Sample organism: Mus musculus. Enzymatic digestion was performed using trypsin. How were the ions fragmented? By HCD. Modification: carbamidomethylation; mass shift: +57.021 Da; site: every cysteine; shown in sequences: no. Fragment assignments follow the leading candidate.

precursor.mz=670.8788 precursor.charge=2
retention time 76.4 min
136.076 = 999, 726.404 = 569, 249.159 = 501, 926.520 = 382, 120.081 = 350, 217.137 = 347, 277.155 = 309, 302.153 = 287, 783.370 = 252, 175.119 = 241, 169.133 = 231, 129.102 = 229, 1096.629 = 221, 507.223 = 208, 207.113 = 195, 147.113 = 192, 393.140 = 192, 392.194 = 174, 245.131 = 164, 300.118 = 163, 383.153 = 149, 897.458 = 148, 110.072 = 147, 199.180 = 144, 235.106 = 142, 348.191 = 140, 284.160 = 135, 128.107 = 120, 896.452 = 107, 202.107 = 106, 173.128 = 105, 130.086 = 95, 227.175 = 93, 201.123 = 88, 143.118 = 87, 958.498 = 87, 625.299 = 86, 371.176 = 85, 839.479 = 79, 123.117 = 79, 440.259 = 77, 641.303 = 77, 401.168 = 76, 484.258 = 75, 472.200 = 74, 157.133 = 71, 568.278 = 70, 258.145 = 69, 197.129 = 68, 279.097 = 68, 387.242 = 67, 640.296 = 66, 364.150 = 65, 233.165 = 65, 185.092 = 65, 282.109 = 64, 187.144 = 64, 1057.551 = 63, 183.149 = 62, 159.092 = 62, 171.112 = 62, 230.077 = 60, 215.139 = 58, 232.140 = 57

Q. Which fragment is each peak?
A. 726.404 y6, 926.520 y8, 120.081 F immonium, 217.137 a2, 302.153 b3, 175.119 y1, 1096.629 y10, 245.131 b2, 110.072 H immonium, 484.258 b5-H2O, 258.145 internal GIS, 232.140 y2

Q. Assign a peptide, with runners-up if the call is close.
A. IMGISLPLFHGR
Estimated probability: 0.99
Alternative assignments: nothing close
Probably mixed in: LYAYEPSDTALLYDNMK, charge 3, m/z 669.65; its peaks: 147.113 y1, 277.155 b2, 348.191 b3, 392.194 y3, 507.223 y4, 640.296 b5, 783.370 y6, 896.452 y7